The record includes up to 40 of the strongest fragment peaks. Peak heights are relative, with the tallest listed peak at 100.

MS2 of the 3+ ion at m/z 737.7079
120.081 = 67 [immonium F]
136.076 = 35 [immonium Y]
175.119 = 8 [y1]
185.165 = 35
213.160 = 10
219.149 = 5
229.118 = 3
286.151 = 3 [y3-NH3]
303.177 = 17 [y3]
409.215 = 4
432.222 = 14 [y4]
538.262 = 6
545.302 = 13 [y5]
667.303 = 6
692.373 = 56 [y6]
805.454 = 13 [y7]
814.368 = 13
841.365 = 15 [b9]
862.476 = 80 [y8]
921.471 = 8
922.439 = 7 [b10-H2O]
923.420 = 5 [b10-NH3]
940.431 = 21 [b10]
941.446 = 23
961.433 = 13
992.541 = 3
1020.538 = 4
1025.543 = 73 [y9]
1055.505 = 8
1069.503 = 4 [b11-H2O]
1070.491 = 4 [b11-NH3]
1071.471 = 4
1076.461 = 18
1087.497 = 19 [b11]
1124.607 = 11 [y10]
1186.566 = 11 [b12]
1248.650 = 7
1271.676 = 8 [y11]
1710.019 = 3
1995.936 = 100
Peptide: QGLSGPEDGVFVYGIFLEGAR - high, 99%
PTMs: none; Theoretical neutral mass: 2210.1008 Da; Precursor error: +0.5 ppm; Intensity explained: 64%; Measured neutral mass: 2210.102 Da; Stretches of unproven order: Q1-G9, G19-A20
Probable co-eluting peptide: VIDERPPNVIDFFEEFSR, charge 3, m/z 737.03; its peaks: b2 at 213.160, y3 at 409.215, y4 at 538.262, y5 at 667.303, y6 at 814.368, b8 at 921.471, y7 at 961.433, b9 at 1020.538, y8 at 1076.461, b11 at 1248.650

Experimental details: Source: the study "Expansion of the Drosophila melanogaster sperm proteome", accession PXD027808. Sample from Drosophila melanogaster. The sample: strain: w1118; material: sperm from seminal vesicles; time: 7 days old; medium: cornmeal medium. The proteins had been digested by trypsin. What were the spectra measured on? Q Exactive.